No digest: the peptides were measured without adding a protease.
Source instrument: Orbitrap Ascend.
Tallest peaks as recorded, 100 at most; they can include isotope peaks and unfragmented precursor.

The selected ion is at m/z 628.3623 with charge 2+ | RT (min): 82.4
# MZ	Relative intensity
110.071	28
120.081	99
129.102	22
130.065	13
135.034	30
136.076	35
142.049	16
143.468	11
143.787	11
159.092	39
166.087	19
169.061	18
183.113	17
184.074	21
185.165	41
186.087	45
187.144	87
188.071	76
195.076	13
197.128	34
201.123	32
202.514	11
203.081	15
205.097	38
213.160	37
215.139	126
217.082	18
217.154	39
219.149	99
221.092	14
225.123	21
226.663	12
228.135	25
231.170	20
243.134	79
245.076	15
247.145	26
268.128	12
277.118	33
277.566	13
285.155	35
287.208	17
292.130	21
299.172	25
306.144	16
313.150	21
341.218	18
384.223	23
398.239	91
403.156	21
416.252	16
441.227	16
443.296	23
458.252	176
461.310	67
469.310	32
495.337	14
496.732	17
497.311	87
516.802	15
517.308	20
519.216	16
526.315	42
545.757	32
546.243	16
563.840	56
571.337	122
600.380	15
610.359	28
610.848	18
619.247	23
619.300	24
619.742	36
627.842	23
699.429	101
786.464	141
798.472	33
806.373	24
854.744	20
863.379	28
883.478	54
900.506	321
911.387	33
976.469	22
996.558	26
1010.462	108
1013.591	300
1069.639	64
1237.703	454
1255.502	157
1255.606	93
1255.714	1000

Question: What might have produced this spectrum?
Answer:
1) ELLNSKLPRW | secure

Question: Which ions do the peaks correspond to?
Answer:
205.097 → y1
458.252 → y3
571.337 → y4
699.429 → y5
786.464 → y6
900.506 → y7
1013.591 → y8
563.840 → y9^2
243.134 → b2
798.472 → b7
526.315 → b9^2
441.227 → y3-NH3
883.478 → y7-NH3
996.558 → y8-NH3
225.123 → b2-H2O
517.308 → b9-H2O^2
215.139 → a2
1255.714 → p
341.218 → internal-LLN
495.337 → internal-KLPR
159.092 → imm W

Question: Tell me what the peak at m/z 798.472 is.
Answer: Identity of m/z 798.472: b7 - the first 7 residues (ELLNSKL), charge 1+.